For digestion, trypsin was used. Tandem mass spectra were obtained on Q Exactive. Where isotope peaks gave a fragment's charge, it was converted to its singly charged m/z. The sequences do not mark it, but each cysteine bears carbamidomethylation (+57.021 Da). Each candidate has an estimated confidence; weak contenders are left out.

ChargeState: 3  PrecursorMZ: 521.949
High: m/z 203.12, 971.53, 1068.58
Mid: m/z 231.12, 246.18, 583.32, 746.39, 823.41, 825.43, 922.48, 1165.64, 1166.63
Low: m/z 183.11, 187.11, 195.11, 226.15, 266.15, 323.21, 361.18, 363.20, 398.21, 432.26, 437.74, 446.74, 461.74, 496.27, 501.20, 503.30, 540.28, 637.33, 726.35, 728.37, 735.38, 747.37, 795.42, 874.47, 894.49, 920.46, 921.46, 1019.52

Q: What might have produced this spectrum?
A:
1. VMPAPPPKENAWVK, probability 0.99

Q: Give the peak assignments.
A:
* 195.11 = int PP
* 203.12 = a2+
* 226.15 = int PK
* 231.12 = b2+
* 246.18 = y2+
* 266.15 = int PAP
* 323.21 = int PPK
* 363.20 = int PAPP
* 432.26 = y3+
* 437.74 = y7++
* 503.30 = y4+
* 583.32 = y10++
* 637.33 = int PPKENA
* 728.37 = y6-H2O+
* 746.39 = y6+
* 874.47 = y7+
* 971.53 = y8+
* 1068.58 = y9+
* 1165.64 = y10+

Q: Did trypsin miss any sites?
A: Yes, 1: after K8.

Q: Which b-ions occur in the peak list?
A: b2.

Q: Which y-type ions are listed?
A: y2, y3, y4, y6, y7, y8, y9 and y10.

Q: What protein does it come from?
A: Eukaryotic translation initiation factor 4B (EIF4B, P23588), residues 473 to 486.